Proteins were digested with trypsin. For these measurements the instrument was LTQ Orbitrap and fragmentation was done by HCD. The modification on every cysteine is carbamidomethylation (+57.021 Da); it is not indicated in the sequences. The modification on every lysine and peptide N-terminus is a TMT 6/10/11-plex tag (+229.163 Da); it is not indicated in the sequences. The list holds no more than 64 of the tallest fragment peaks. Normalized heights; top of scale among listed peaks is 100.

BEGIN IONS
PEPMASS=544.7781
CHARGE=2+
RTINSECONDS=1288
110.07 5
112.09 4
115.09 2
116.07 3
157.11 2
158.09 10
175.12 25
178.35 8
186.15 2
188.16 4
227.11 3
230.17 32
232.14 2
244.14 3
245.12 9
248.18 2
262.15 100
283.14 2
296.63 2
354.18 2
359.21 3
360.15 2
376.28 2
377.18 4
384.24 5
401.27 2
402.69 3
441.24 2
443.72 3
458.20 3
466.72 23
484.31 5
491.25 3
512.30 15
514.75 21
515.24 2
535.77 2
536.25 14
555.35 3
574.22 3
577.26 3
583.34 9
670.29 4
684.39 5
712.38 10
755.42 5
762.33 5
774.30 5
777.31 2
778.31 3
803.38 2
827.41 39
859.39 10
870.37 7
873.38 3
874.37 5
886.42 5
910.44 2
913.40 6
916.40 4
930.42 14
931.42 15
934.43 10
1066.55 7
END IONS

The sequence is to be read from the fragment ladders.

Charge 2+ and m/z 544.7781 put the neutral mass of the precursor at 1087.542 Da.

y-ion series, C-terminus onward, starting at 19.018 (water plus a proton):
y1 175.12: +156.10 = R
y2 262.15: +87.03 = S
y3 377.18: +115.03 = D
y5 577.26: +200.08 = a gap that may be A + E (this step gives no order)
y7 762.33: +185.07 = a gap that may be A + N, or G + Q (this step gives no order)
From: last y ion; to: whole peptide (MH+); difference: 326.22 = P with the terminal +229.16

b ladder, read from the N-terminal end, beginning with a proton (1.007):
b2 384.24: +383.23 = a gap that may be G + P, after taking off the terminal +229.16 (this step gives no order)
b3 512.30: +128.06 = Q
b4 583.34: +71.04 = A
b5 712.38: +129.04 = E
b6 827.41: +115.03 = D
Beyond the last b ion, up to the whole peptide (MH+, less water): 243.13 = a gap that may be R + S (this step gives no order)

The complement of y 762.33 lies 57.01 from b 384.24: G

The peptide PGQAEDSR is the match, with a theoretical mass of 1087.546 Da.

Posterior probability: 99%
Fragment matches: 175.12: y1, 262.15: y2, 377.18: y3, 577.26: y5, 762.33: y7, 384.24: b2, 512.30: b3, 583.34: b4, 712.38: b5, 827.41: b6, 157.11: y1-H2O, 158.09: y1-NH3, 244.14: y2-H2O, 245.12: y2-NH3, 360.15: y3-NH3, 484.31: a3, 555.35: a4, 684.39: a5, 535.77: precursor-H2O²⁺, 112.09: imm. R-NH3, 230.17: tag ion